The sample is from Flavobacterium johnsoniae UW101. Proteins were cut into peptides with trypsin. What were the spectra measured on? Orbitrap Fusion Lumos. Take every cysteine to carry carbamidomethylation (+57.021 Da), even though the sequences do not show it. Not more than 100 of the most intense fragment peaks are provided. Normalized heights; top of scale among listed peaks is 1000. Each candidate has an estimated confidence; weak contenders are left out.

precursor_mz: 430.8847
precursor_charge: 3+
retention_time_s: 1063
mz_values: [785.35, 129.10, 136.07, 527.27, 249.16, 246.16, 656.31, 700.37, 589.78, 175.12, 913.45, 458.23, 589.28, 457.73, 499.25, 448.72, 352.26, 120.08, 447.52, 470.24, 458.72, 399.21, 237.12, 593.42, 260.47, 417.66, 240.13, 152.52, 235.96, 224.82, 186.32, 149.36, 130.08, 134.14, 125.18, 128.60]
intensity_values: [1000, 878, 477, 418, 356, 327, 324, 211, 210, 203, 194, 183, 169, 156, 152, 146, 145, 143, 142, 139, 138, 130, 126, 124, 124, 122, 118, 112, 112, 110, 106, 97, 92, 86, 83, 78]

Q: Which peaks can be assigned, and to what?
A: 175.12 = y1, 399.21 = y3, 470.24 = y4, 527.27 = y5, 656.31 = y6, 785.35 = y7, 913.45 = y8, 589.28 = y10^2, 448.72 = y8-NH3^2, 249.16 = a2, 136.07 = Imm-Y, 589.78 = y10^2 13C

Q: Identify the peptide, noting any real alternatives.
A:
1. IYTKEEGASHR: confident, 99%

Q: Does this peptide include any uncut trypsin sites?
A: Count: 1. Location: after K4.

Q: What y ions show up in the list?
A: y1, y3, y4, y5, y6, y7, y8 and y10.

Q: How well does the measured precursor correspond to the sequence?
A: Calculation gives m/z 430.8861, hence an error of -3.2 ppm.